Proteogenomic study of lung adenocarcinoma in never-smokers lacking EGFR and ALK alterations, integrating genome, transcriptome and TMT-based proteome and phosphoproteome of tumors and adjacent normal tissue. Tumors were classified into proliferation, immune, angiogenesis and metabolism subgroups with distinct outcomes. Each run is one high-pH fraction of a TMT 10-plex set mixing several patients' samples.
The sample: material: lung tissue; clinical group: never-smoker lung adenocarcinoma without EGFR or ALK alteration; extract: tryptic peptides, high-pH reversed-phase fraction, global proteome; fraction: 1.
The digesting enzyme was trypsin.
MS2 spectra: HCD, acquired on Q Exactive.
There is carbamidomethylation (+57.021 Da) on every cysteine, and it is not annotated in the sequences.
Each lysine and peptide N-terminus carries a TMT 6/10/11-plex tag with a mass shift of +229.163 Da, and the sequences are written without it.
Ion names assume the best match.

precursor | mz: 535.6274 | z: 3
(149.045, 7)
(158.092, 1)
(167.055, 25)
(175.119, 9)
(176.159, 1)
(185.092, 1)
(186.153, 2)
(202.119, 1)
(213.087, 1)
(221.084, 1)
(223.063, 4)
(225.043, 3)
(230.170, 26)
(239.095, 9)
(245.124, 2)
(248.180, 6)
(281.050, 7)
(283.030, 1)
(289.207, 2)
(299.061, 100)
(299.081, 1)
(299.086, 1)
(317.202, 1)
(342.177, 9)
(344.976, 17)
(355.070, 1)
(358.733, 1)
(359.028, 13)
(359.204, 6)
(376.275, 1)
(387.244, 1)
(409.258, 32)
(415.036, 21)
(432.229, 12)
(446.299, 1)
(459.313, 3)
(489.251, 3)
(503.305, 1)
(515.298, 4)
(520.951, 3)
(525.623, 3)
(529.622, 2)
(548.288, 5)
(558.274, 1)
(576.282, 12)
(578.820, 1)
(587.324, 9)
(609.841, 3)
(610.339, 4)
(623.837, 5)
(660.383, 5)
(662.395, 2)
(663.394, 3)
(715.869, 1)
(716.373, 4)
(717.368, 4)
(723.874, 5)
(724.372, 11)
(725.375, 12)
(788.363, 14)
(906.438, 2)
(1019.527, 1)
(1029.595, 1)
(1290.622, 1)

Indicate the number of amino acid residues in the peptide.
It contains 11 residues.

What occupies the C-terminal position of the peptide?
It is arginine (R).

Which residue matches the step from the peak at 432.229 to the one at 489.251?
Between the peaks lies a gap of 57.022, matching glycine (G), for which the residue mass is 57.021.

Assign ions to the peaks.
175.119 y1; 359.204 y3; 358.733 y4^2; 409.258 y5^2; 1029.595 y7; 515.298 y7^2; 587.324 y9^2; 317.202 b1; 432.229 b2; 489.251 b3; 576.282 b4; 788.363 b6; 623.837 b8^2; 158.092 y1-NH3; 245.124 y2-NH3; 342.177 y3-NH3; 558.274 b4-H2O; 289.207 a1; 548.288 a4; 529.622 prec-H2O^3; 230.170 whole tag

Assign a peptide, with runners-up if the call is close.
SDGSPDTKPSR (99%)

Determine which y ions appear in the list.
y1, y3, y4, y5, y7 and y9.

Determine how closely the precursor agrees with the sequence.
The calculated m/z is 535.6263, so the error is +2.0 ppm.